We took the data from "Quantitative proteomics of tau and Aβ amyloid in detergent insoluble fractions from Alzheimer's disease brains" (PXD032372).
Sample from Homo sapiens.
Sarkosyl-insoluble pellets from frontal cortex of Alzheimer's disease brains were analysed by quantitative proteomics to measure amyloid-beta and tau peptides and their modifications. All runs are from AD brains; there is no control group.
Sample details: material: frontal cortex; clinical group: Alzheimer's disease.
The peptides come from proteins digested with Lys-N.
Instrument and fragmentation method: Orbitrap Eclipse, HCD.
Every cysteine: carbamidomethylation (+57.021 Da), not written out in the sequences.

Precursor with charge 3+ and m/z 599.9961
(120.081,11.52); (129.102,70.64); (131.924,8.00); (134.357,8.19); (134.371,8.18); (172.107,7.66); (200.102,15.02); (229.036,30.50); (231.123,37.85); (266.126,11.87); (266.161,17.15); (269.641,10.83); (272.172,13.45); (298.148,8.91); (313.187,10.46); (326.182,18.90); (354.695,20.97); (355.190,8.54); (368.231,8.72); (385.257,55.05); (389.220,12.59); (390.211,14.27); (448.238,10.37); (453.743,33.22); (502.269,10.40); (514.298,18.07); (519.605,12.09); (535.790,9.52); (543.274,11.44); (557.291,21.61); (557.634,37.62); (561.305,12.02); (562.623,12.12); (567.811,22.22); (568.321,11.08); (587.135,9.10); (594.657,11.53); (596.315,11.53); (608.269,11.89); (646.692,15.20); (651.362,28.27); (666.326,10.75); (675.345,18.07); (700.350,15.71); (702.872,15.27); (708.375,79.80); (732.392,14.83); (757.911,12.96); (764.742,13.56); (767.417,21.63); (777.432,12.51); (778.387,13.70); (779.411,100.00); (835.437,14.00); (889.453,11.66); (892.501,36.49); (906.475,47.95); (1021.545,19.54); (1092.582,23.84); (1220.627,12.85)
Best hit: KHQALQAEIAGHEPRI
Confidence: 0.99
Competing matches: none
Chemical formula: C78H128N26O23
Calculated monoisotopic mass: 1796.9646 Da
Species: Homo sapiens
Measured neutral mass: 1796.966 Da
Peak labels: 385.257 -> y3; 514.298 -> y4; 651.362 -> y5; 326.182 -> y5++; 708.375 -> y6; 354.695 -> y6++; 779.411 -> y7; 390.211 -> y7++; 892.501 -> y8; 1021.545 -> y9; 1092.582 -> y10; 1220.627 -> y11; 702.872 -> y13++; 835.437 -> y15++; 266.161 -> b2; 777.432 -> b7; 389.220 -> b7++; 906.475 -> b8; 453.743 -> b8++; 368.231 -> y3-NH3; 502.269 -> y9-H2O++; 757.911 -> y14-H2O++; 448.238 -> b4-NH3; 561.305 -> b5-NH3; 889.453 -> b8-NH3; 172.107 -> int. QA-CO; 200.102 -> int. QA; 266.126 -> int. HQ; 313.187 -> int. QAL